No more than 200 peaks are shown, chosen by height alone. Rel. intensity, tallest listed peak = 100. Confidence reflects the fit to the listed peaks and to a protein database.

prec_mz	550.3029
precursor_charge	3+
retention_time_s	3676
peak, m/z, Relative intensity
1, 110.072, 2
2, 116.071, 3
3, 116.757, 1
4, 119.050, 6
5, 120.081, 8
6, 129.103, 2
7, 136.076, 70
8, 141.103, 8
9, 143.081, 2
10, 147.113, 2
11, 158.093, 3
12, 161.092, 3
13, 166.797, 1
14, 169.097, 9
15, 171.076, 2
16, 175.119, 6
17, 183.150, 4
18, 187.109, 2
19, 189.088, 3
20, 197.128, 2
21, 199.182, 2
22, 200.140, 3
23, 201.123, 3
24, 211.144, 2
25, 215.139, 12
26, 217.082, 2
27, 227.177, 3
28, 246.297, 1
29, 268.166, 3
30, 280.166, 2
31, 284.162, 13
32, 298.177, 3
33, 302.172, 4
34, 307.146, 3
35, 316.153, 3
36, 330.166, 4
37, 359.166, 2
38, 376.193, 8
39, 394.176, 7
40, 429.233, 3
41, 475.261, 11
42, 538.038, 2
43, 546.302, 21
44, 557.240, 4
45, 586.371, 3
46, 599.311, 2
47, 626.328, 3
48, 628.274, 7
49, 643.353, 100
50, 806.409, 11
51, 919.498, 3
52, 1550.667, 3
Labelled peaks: 175.119 y1 +R | 376.193 y3 +SN | 475.261 y4 +V | 546.302 y5 +A | 643.353 y6 +P | 806.409 y7 +Y | 919.498 y8 +L | 189.088 b2 +ST | 302.172 b3 +L | 158.093 y1-NH3 | 359.166 y3-NH3 | 626.328 y6-NH3 | 171.076 b2-H2O | 284.162 b3-H2O | 161.092 a2 | 141.103 int PA-CO | 169.097 int PA | 187.109 int VS | 197.128 int TL-H2O | 199.182 int LL-CO | 215.139 int TL | 217.082 int TD | 227.177 int LL | 268.166 int PAV | 316.153 int TDV | 330.166 int LTD | 429.233 int LTDV | 136.076 Imm-Y
Rank 1: STLLTDVLYPAVSNR (very high)
Molecular formula: C73H121N19O24
Calculated monoisotopic mass: 1647.8832 Da
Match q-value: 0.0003
Source protein: UvrABC system protein A (uvrA, S5ZP57)
Position in protein: 661-675
Precursor neutral mass: 1647.887 Da
Stretches of unproven order: S1-T2, L4-V7, S13-N14

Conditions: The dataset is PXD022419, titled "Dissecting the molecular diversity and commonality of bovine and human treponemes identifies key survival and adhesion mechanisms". Experimental condition: organism: Treponema pedis; material: cell pellet. Digestion protease: trypsin. Measured on Q Exactive.